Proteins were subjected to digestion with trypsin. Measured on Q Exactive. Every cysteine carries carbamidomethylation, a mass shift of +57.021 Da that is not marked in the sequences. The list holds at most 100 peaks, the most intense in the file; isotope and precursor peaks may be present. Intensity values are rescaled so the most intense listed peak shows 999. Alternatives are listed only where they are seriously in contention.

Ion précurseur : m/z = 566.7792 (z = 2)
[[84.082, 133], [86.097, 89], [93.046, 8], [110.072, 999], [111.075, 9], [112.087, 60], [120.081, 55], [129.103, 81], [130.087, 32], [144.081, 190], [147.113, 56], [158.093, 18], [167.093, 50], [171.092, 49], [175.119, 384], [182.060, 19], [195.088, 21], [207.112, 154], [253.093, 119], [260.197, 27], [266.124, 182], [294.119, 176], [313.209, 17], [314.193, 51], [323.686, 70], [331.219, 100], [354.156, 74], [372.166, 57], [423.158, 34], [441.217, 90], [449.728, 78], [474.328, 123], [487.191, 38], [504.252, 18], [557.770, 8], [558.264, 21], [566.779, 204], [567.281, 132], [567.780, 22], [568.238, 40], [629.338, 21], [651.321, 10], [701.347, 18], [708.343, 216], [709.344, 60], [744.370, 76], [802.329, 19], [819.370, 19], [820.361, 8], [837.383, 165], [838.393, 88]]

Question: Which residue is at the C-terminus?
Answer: It is arginine (R).

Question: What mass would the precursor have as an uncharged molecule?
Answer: Applying (m/z − 1.00728) × 2 yields 1131.544 Da.

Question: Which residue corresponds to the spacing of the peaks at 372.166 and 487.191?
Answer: Observed difference: 115.025. Matching residue: aspartate (D). Residue mass: 115.027.

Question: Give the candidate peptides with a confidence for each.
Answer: SFHDSLDRR (0.98)

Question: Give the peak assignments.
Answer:
86.10: Imm-L/I
110.07: Imm-H
111.08: Imm-H iso1
112.09: Imm-R-NH3
120.08: Imm-F
158.09: y1-NH3
175.12: y1
207.11: a2
253.09: HD internal
313.21: y2-H2O
314.19: y2-NH3
323.69: y5^2
331.22: y2
354.16: b3-H2O
372.17: b3
441.22: y7-NH3^2
449.73: y7^2
487.19: b4
557.77: precursor-H2O^2
558.26: precursor-NH3^2
566.78: precursor^2
567.28: precursor^2 iso1
567.78: precursor^2 iso2
629.34: y5-NH3
744.37: y6-NH3
802.33: b7

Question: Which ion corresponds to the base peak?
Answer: The annotation at m/z 110.072 is Imm-H, which stands for the immonium ion of histidine.

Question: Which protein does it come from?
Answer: (thale cress) hypothetical protein (AT9943_LOCUS22086, A0A5S9YDZ0), residues 44 to 52 (other genes whose proteins hold it: 1).